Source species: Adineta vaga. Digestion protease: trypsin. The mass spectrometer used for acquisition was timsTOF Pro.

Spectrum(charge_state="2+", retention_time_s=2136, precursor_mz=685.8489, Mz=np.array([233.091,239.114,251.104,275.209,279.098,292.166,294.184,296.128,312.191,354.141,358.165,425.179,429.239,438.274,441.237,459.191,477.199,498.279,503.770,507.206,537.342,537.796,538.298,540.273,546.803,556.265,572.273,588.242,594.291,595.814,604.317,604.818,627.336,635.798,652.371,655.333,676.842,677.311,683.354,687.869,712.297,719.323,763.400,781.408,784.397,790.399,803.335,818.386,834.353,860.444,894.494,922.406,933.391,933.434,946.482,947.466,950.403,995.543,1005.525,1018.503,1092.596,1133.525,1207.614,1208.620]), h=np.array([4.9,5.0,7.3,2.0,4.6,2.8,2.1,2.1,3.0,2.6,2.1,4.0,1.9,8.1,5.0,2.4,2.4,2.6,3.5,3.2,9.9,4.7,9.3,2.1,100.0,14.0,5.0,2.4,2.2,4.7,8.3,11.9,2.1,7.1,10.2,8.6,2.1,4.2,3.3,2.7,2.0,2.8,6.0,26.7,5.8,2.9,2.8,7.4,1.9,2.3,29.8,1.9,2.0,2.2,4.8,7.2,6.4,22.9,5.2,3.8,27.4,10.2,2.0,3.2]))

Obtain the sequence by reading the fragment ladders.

The precursor m/z of 685.8489 at charge 2+ translates to a neutral mass of 1369.683 Da.

y ions: C-terminus first, starting mass water plus a proton (19.018):
y2 275.209: +256.191 = maybe K + K
y3 438.274: +163.065 = Y
y4 537.342: +99.068 = V
y5 652.371: +115.029 = D
y6 781.408: +129.037 = E
y7 894.494: +113.086 = L/I
y8 995.543: +101.049 = T
y9 1092.596: +97.053 = P
y10 1207.614: +115.018 = D
From the final y ion to the full peptide (MH+): 163.08 = Y

b ladder as read from the N-terminus, with a proton (1.007) as the base:
b2 279.098: +278.091 = a mass that would fit D + Y, or F + M, or M + M(+15.99)
b4 477.199: +198.101 = a mass that would fit P + T
b6 719.323: +242.124 = a mass that would fit E + L/I, or K + N
b7 834.353: +115.030 = D
b8 933.434: +99.081 = V
The last b ion falls 419.25 short of MH+ minus water, which corresponds to a gap of unknown composition

Sequence with mass gaps: YDPTLEDVY<256.191>. Read L as L or I.

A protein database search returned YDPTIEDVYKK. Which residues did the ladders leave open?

- KK: calculated 256.190, observed 256.191
The whole peptide comes to 1369.677 Da, against 1369.683 measured.

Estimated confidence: near certain
Annotation:
m/z 275.209: y2
m/z 438.274: y3
m/z 537.342: y4
m/z 652.371: y5
m/z 781.408: y6
m/z 894.494: y7
m/z 995.543: y8
m/z 498.279: y8^2+
m/z 1092.596: y9
m/z 546.803: y9^2+
m/z 1207.614: y10
m/z 604.317: y10^2+
m/z 279.098: b2
m/z 477.199: b4
m/z 719.323: b6
m/z 834.353: b7
m/z 933.434: b8
m/z 763.400: y6-18
m/z 537.796: y9-18^2+
m/z 459.191: b4-18
m/z 572.273: b5-18
m/z 251.104: a2
m/z 676.842: precursor-18^2+
m/z 292.166: internal-YK
m/z 294.184: internal-PTI-18
m/z 312.191: internal-PTI
m/z 441.237: internal-PTIE
m/z 556.265: internal-PTIED
m/z 655.333: internal-PTIEDV
m/z 604.818: y10^2+ isotope